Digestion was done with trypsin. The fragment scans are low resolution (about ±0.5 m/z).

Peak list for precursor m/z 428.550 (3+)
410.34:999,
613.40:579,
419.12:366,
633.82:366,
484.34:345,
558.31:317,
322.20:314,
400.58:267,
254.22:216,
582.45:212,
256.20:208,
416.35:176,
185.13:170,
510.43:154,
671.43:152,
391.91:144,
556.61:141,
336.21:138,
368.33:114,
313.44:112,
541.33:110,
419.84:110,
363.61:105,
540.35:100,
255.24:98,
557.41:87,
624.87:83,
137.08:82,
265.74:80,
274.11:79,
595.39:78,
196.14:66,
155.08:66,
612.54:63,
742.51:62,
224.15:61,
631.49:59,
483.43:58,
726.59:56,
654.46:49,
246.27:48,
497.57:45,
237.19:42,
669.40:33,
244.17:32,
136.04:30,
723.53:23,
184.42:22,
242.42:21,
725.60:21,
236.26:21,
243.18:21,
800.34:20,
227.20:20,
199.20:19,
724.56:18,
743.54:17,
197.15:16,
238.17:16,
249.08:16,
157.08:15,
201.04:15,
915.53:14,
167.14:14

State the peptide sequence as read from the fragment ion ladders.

Precursor at m/z 428.550 and 3+, hence neutral mass 1282.628 Da.

Start at 19.018 (water plus a proton) and follow the y series from the C-terminus:
y ion 155.08: +136.06 = a gap, left open
y ion 256.20: +101.12 = T
y ion 484.34: +228.14 = a gap, perhaps D + L/I, or E + V, or M + P, or N + N
y ion 613.40: +129.06 = E
y ion 726.59: +113.19 = L/I
MH+ minus the last y ion: 557.05 = a gap, left open

b series from the N-terminal end, starting value H+ (1.007):
b ion 558.31: +557.30 = a gap, left open
b ion 671.43: +113.12 = L/I
b ion 800.34: +128.91 = E
b ion 915.53: +115.19 = D
Beyond the last b ion, up to the whole peptide (MH+, less water): 350.09 = a gap, left open

Between the cleavages of b 915.53 and y 256.20, by the precursor mass: 112.91 = L/I

From these steps alone: {557.30}LEDLT{136.06}. L = Leu or Ile.

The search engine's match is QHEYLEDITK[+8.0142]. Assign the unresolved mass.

557.30 = QHEY (calculated 557.223)
136.06 = K[+8.0142] (calculated 136.109)
Peptide mass: 1282.628 Da (calculated).

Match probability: 0.99
Annotated peaks: [(613.40, "y5"), (484.34, "y4"), (558.31, "b4"), (400.58, "b6^2"), (256.20, "y2"), (185.13, "y3^2"), (671.43, "b5"), (391.91, "b6-H2O^2"), (336.21, "b5^2"), (541.33, "b4-NH3"), (363.61, "y6^2"), (540.35, "b4-H2O"), (137.08, "y1-H2O"), (595.39, "y5-H2O"), (155.08, "y1"), (726.59, "y6"), (136.04, "Imm-Y"), (800.34, "b6"), (915.53, "b7")]